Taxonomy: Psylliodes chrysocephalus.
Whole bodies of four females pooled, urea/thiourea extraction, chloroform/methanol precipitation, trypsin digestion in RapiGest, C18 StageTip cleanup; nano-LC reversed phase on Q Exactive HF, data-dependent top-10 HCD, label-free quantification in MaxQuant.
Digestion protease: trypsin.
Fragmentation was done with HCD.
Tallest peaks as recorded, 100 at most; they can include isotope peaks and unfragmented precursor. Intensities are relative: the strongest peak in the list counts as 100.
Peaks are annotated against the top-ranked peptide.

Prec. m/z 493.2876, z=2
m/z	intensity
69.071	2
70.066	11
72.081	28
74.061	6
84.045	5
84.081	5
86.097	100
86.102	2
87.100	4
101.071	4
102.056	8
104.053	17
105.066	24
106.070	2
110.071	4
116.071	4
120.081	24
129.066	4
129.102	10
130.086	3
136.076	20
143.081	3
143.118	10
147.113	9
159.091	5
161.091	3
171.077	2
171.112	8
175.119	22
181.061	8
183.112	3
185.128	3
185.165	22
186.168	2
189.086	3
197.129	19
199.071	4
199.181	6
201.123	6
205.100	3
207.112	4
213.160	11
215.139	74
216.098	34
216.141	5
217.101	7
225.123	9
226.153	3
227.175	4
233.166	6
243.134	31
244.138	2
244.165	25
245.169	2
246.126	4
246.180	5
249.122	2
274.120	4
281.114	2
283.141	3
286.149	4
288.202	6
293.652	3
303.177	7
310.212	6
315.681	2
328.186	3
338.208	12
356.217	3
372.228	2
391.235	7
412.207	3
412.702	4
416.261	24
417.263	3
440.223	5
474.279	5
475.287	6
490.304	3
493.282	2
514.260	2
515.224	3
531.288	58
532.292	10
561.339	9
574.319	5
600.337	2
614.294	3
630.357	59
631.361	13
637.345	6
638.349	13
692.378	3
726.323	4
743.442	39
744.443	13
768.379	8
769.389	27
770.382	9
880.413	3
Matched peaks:
y1 +R: 175.119
y2 +Q: 303.177
y3 +L: 416.261
y4 +D: 531.288
y5 +V: 630.357
y5²⁺: 315.681
y6 +I: 743.442
y6²⁺: 372.228
b2 +EI: 243.134
b3 +I: 356.217
y2-NH3: 286.149
y4-NH3: 514.260
b2-H2O: 225.123
b3-H2O: 338.208
a1: 102.056
a2: 215.139
int. IV-CO: 185.165
int. II-CO: 199.181
int. IV: 213.160
int. II: 227.175
int. IVD: 328.186
imm(V): 72.081
imm(E-H2O): 84.045
imm(L/I): 86.097
imm(Q): 101.071
imm(L/I)+i: 87.100
int. IV-CO+i: 186.168
a2+i: 216.141
b2+i: 244.138
y3+i: 417.263
y4+i: 532.292
y5+i: 631.361
y6+i: 744.443
What it could be:
* EIIVDLQR 99%
Mods: none | Elemental formula: C43H76N12O14 | Error: +0.3 ppm | Bonds covered: 6 of 7 | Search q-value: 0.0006 | Source protein: Smoothelin domain-containing protein (PSYICH_LOCUS10313, A0A9P0CW00) | Organism: Psylliodes chrysocephalus | Neutral mass: 984.561 Da